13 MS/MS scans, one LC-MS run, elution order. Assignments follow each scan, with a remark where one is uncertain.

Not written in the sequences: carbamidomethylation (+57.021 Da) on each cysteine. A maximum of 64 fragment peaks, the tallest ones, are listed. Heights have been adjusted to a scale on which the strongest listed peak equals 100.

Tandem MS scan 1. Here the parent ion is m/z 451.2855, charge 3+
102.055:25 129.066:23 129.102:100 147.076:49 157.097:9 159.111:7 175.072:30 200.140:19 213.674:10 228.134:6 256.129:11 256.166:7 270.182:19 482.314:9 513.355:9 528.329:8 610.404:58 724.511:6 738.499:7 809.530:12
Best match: SSVGVIAKPPIRK (confidence 90%)
Mods: none
Elemental formula: C61H110N18O16
Theoretical neutral mass: 1350.8347 Da
Error: -0.0 ppm
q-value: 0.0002
Identified fragments:
ion	m/z
y1-H2O	129.102
y5	610.404
a2	147.076
b2	175.072
y3-NH3^2+	200.140
int(GVI)	270.182
y7	809.530
b3-H2O	256.129
y4	513.355
int(VG)	157.097
y6	738.499
int(VGV)	256.166

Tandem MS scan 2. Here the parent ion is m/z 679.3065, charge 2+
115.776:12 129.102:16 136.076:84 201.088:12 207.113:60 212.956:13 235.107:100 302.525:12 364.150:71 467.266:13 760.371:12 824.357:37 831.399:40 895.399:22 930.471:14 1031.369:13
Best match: YAEVASAM[Oxidation]DAASR (confidence 90%)
Mods: oxidation on M8
Elemental formula: C55H88N16O22S
Theoretical neutral mass: 1356.5980 Da
Error: +0.3 ppm
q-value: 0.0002
Identified fragments:
ion	m/z
b2	235.107
imm(Y)	136.076
b3	364.150
a2	207.113
y9-CH4SO	831.399
y8	824.357
y9	895.399
int(AE)	201.088

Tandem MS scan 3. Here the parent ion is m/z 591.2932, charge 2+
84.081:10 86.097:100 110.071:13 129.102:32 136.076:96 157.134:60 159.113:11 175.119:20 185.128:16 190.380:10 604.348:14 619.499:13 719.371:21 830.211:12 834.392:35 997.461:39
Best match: LAYDDSGVSVR (confidence 99%)
Mods: none
Elemental formula: C50H80N14O19
Theoretical neutral mass: 1180.5724 Da
Error: -0.5 ppm
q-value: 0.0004
Identified fragments:
ion	m/z
imm(L/I)	86.097
imm(Y)	136.076
a2	157.134
y9	997.461
y8	834.392
y7	719.371
y1	175.119
b2	185.128
y6	604.348

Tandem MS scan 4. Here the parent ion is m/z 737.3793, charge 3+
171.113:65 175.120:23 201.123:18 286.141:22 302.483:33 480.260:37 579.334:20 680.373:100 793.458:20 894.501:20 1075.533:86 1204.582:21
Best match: VAPTGNVETTQAM[Oxidation]TLTVYAAR (confidence 90%)
Mods: oxidation on M13
Elemental formula: C94H156N26O33S
Theoretical neutral mass: 2209.1049 Da
Error: +5.1 ppm
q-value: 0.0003
Identified fragments:
ion	m/z
y6	680.373
b2	171.113
y4	480.260
y1	175.120
y7	793.458
y5	579.334
y8	894.501
int(TV)	201.123

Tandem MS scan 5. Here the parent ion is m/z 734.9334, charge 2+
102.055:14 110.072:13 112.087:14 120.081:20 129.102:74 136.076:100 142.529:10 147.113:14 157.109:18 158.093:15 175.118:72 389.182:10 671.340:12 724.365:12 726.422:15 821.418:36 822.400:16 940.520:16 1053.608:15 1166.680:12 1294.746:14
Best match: RLTGNEVGLLLGAR (confidence 90%)
Mods: none
Elemental formula: C63H113N21O19
Theoretical neutral mass: 1467.8522 Da
Error: +0.1 ppm
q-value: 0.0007
Identified fragments:
ion	m/z
y1	175.118
y1-H2O	157.109
b9	940.520
b10	1053.608
y1-NH3	158.093
precursor-NH3^2+	726.422
b13	1294.746
imm(E)	102.055
imm(R-NH3)	112.087
b6	671.340
b11	1166.680

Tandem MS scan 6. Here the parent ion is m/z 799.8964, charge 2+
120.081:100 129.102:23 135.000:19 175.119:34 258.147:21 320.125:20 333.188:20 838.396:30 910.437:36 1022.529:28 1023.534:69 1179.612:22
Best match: FGDTGVLATQFESAR (confidence 90%)
Mods: none
Elemental formula: C70H107N19O24
Theoretical neutral mass: 1597.7736 Da
Error: +2.9 ppm
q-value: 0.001
Identified fragments:
ion	m/z
imm(F)	120.081
y1	175.119
y7	838.396
y9	1022.529
y3	333.188
b3	320.125

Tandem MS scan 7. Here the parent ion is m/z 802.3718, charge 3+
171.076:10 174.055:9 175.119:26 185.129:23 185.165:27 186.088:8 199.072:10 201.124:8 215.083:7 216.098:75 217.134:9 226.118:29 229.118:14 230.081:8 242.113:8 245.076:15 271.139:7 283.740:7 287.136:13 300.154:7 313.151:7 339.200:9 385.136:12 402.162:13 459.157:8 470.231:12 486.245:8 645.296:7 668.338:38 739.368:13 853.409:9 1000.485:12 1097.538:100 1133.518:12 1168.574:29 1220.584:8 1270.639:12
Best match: TNADLFVDEMTAPFNAPTHGEK (confidence 90%)
Mods: none
Elemental formula: C105H157N27O36S
Theoretical neutral mass: 2404.1005 Da
Error: -2.9 ppm
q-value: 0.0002
Identified fragments:
ion	m/z
y10	1097.538
b2	216.098
y6	668.338
y11	1168.574
int(DE)	245.076
int(DL)	229.118
b3	287.136
b4	402.162
y7	739.368
y4	470.231
b4-NH3	385.136
y9	1000.485
b2-NH3	199.072
y8	853.409
int(NA)	186.088
int(DL-CO)	201.124
int(ADL)	300.154

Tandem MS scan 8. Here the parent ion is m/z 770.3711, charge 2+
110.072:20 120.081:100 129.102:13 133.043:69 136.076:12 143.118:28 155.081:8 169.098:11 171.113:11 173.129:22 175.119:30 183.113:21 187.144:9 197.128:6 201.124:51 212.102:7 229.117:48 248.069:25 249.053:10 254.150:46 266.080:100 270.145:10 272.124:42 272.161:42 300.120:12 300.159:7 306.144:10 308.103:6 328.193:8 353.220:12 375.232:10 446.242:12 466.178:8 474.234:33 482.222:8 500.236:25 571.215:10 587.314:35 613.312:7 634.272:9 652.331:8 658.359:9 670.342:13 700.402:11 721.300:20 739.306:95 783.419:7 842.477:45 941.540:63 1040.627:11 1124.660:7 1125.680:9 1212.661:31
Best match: GITVTDTLPATGFCS (confidence 90%)
Mods: only the fixed ones
Elemental formula: C66H106N16O24S
Theoretical neutral mass: 1538.7287 Da
Error: -0.7 ppm
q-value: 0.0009
Identified fragments:
ion	m/z
imm(F)	120.081
y2	266.080
y7	739.306
imm(C(cam))	133.043
int(TV)	201.124
b3-H2O	254.150
b3	272.161
int(PATGF)	474.234
a2	143.118
y2-H2O	248.069
int(TV-CO)	173.129
int(TV-H2O)	183.113
y7-H2O	721.300
b7-H2O	670.342
b4-H2O	353.220
b2	171.113
int(PA)	169.098
int(PAT)	270.145
int(TGF)	306.144
y5	571.215
int(TGFC)	466.178
b8-H2O	783.419
Looks chimeric with: EVVGDVVAALPDSLR [z=2] - y1 175.119, b2 229.117, y3 375.232, b5 500.236, y5 587.314, y6 700.402, y8 842.477, y9 941.540, y12 1212.661

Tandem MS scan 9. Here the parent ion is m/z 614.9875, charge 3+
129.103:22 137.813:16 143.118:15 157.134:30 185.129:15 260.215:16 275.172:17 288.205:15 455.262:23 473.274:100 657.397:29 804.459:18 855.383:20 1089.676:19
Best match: LAPGEEAEELFAIPTQK (confidence 90%)
Mods: none
Elemental formula: C83H131N19O28
Theoretical neutral mass: 1841.9411 Da
Error: -0.2 ppm
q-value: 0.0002
Identified fragments:
ion	m/z
y4	473.274
a2	157.134
y6	657.397
y4-H2O	455.262
y1-H2O	129.103
y7	804.459
y2	275.172
b2	185.129

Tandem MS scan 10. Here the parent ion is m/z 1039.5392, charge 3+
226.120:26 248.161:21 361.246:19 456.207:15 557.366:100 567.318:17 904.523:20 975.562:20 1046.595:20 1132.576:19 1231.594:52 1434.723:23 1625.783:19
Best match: SESPQEFKGQIPLLQDCLAAM[Oxidation]SIPVLTK (confidence 90%)
Mods: oxidation on M21
Elemental formula: C137H226N34O44S2
Theoretical neutral mass: 3115.5934 Da
Error: +0.8 ppm
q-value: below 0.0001
Identified fragments:
ion	m/z
y5	557.366
b11	1231.594
int(PQ)	226.120
y13	1434.723
y2	248.161
y8	904.523
y9	975.562
y10	1046.595
y3	361.246
int(PLLQD)	567.318

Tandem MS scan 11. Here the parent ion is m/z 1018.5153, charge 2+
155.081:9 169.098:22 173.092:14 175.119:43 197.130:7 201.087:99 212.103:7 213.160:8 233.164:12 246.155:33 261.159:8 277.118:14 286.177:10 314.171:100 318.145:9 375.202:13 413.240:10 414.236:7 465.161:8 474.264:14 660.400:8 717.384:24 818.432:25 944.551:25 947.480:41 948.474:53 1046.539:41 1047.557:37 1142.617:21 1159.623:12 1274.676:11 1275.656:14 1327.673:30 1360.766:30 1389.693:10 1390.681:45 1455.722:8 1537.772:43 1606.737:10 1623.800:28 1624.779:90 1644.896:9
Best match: AEIVSFDDLVETGSVVEAR (confidence 99%)
Mods: none
Elemental formula: C88H142N22O33
Theoretical neutral mass: 2035.0110 Da
Error: +2.5 ppm
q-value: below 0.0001
Identified fragments:
ion	m/z
b3	314.171
b2	201.087
y1	175.119
y9	947.480
y10	1046.539
y2	246.155
y15	1623.800
y8	818.432
y7	717.384
y11-NH3	1142.617
a2	173.092
y4	474.264
y3	375.202
y11	1159.623
y12	1274.676
y15-NH3	1606.737
y13	1389.693
b4	413.240
a3	286.177
int(IV)	213.160
int(SFDD)	465.161

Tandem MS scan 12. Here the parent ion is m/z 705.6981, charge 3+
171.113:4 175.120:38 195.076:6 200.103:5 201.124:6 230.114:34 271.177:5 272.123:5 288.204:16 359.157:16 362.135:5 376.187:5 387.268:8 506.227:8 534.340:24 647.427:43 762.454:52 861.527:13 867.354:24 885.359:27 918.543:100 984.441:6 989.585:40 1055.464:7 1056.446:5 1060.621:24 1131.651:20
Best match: TQEFYDTVAAAGVDLFVIR (confidence 99%)
Mods: none
Elemental formula: C97H147N23O30
Theoretical neutral mass: 2114.0684 Da
Error: +1.9 ppm
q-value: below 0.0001
Identified fragments:
ion	m/z
y8	918.543
y6	762.454
y5	647.427
y9	989.585
y1	175.120
b2	230.114
b7	885.359
y4	534.340
b7-H2O	867.354
y10	1060.621
y11	1131.651
y2	288.204
b3	359.157
y7	861.527
y3	387.268
b4	506.227
b9	1055.464
int(TV)	201.124
b8	984.441
int(GVD)	272.123
y2-NH3	271.177
int(DLF)	376.187
int(AAG)	200.103
int(VA)	171.113

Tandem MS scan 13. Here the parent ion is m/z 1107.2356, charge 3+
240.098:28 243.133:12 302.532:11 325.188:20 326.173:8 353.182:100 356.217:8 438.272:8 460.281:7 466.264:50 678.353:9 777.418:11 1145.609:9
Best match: [Gln->pyro-Glu]-QQLLETVAETDDALLEKFFGGEELTVAEIK (confidence 60%)
Identified fragments:
ion	m/z
b3	353.182
b4	466.264
b2	240.098
a3	325.188
int(LE)	243.133
b7-H2O	777.418
b6-H2O	678.353
y11	1145.609
int(LLE)	356.217
a4	438.272
y4	460.281

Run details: This one is from Microbacterium sp. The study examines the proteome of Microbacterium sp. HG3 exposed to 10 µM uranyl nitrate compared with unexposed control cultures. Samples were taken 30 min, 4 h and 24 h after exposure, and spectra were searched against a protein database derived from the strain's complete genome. Digestion of the proteins employed trypsin. Data acquired on Q Exactive HF.